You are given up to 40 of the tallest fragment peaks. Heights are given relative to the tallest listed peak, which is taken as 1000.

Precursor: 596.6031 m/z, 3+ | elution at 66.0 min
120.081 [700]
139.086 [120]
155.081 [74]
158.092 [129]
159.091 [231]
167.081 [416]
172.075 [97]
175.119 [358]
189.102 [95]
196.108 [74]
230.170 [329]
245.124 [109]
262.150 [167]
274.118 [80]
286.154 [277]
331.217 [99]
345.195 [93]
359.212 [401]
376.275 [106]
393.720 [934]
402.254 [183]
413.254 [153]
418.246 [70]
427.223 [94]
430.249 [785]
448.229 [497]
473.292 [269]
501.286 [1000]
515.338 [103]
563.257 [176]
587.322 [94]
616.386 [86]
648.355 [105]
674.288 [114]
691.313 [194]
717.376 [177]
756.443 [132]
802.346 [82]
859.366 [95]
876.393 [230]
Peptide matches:
1) [+229.1629]-EAAFS[+79.9663]PGQQDWSR - 0.99
Chemical formula: C72[13C]4H112N20[15N]O27P
Intensity explained: 69%
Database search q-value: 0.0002
Protein: 182 kDa tankyrase-1-binding protein (TNKS1BP1, Q9C0C2)
Location: 1099-1111
Organism: Homo sapiens
Measured neutral mass: 1786.787 Da
Order not shown by the fragments: S5-P6, G7-Q8
Peak identities: F immonium (120.081) | int(PG) (155.081) | y1-NH3 (158.092) | W immonium (159.091) | y1 (175.119) | intact tag (230.170) | y2-NH3 (245.124) | y2 (262.150) | int(WS) (274.118) | a1 (331.217) | b1 (359.212) | a2 (402.254) | b2 (430.249) | y3 (448.229) | a3 (473.292) | b3 (501.286) | y4 (563.257) | b4 (648.355) | y5-NH3 (674.288) | y5 (691.313) | b5-H3PO4 (717.376) | y6-NH3 (802.346) | y7-NH3 (859.366) | y7 (876.393)

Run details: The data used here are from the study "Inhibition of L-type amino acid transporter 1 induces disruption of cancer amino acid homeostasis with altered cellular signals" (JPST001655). Derived from Homo sapiens. Digest: trypsin. Data were collected on Q Exactive.